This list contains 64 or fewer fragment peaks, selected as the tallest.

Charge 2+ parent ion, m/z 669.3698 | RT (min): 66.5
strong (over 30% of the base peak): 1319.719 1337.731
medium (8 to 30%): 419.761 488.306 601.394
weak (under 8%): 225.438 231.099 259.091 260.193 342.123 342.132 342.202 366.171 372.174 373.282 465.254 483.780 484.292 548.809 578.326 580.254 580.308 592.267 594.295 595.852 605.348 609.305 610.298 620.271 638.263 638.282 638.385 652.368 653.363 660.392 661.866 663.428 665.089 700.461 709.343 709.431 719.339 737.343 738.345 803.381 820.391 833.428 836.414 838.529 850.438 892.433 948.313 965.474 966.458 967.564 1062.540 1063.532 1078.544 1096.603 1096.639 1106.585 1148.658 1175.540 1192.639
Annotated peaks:
260.193,y2 +LK
373.282,y3 +L
488.306,y4 +D
601.394,y5 +I
700.461,y6 +V
483.780,y8²⁺ +EH
372.174,b3 +ELE
638.282,b5 +EH
737.343,b6 +V
850.438,b7 +I
965.474,b8 +D
1078.544,b9 +L
595.852,y10-H2O²⁺
620.271,b5-H2O
719.339,b6-H2O
1337.731,precursor
Peptide candidates:
* ELEEHVIDLLK: firm, 99%
Modified residues: none | Precursor mass error: +0.9 ppm | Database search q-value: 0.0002 | Measured neutral mass: 1336.725 Da | Order not fixed by the main ion series: E1-E3, E4-H5, L10-K11

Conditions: organism=Flavobacterium johnsoniae. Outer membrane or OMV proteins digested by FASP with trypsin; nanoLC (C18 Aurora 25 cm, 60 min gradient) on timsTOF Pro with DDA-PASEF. Experimental condition: medium: CYE medium. The peptides come from proteins digested with trypsin. Instrument | timsTOF Pro.